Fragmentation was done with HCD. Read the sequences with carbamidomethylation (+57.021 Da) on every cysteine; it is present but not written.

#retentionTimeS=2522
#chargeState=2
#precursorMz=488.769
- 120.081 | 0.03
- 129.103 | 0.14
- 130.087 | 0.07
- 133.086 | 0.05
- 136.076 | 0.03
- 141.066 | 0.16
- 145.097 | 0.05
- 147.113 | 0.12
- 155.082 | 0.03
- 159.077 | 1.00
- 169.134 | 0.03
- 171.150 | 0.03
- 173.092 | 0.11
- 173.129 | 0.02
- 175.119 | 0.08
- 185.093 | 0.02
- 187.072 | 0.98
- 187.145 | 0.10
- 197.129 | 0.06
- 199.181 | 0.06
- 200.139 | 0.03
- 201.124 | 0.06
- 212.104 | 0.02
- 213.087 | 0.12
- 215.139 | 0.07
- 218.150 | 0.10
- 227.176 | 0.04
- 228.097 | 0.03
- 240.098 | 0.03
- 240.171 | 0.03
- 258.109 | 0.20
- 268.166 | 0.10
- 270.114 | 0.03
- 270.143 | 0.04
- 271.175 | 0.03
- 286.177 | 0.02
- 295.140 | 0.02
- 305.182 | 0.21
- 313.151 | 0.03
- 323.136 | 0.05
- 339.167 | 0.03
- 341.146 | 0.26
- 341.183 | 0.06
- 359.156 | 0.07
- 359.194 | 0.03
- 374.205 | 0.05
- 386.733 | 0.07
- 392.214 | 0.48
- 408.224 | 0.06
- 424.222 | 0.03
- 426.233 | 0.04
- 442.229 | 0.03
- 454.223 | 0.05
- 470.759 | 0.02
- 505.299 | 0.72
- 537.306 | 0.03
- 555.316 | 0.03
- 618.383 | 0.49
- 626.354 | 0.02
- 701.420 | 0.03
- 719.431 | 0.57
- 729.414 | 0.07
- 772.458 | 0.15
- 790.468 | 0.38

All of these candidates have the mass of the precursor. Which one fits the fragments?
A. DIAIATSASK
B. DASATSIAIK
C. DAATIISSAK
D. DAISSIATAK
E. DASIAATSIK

Answer: C
Matched b and y ions by option: 3 for A, 3 for B, 11 for C, 4 for D and 3 for E.

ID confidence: very strong
Ion assignments:
129.103  y1-H2O
130.087  y1-NH3
145.097  internal-AT-CO
147.113  y1
155.082  internal-AT-H2O
159.077  a2
173.092  internal-AT
187.072  b2
187.145  internal-TI-CO
197.129  internal-TI-H2O
199.181  internal-II-CO
200.139  y2-H2O
201.124  y2-NH3
215.139  internal-TI
218.150  y2
227.176  internal-II
240.098  b3-H2O
258.109  b3
268.166  internal-ATI-H2O
286.177  internal-ATI
305.182  y3
341.146  b4-H2O
359.156  b4
359.194  internal-ISSA
374.205  y4-H2O
386.733  y8-H2O 2+
392.214  y4
505.299  y5
618.383  y6
701.420  y7-H2O
719.431  y7
772.458  y8-H2O
790.468  y8